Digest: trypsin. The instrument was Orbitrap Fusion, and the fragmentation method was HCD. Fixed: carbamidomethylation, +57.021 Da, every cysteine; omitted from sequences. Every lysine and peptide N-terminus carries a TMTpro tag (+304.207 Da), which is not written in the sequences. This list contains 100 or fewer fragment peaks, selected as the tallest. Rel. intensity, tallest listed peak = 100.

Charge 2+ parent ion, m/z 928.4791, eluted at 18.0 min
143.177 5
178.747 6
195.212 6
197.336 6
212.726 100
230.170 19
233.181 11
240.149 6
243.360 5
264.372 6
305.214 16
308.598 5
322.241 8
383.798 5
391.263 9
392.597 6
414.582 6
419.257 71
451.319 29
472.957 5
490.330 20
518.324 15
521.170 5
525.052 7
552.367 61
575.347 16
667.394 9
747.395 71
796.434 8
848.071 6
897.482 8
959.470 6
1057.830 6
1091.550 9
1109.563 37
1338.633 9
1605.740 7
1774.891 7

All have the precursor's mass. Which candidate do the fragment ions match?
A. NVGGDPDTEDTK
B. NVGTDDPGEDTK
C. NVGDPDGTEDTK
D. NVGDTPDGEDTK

It's A: NVGGDPDTEDTK. b and y ions that find a matching peak: 12 for A, 8 for B, 10 for C and 8 for D.

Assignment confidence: 99%
Fragment matches:
* 451.319 = y1
* 552.367 = y2
* 667.394 = y3
* 796.434 = y4
* 897.482 = y5
* 1109.563 = y7
* 1338.633 = y10
* 419.257 = b1
* 518.324 = b2
* 575.347 = b3
* 747.395 = b5
* 959.470 = b7
* 1091.550 = y7-H2O
* 391.263 = a1
* 490.330 = a2
* 305.214 = intact tag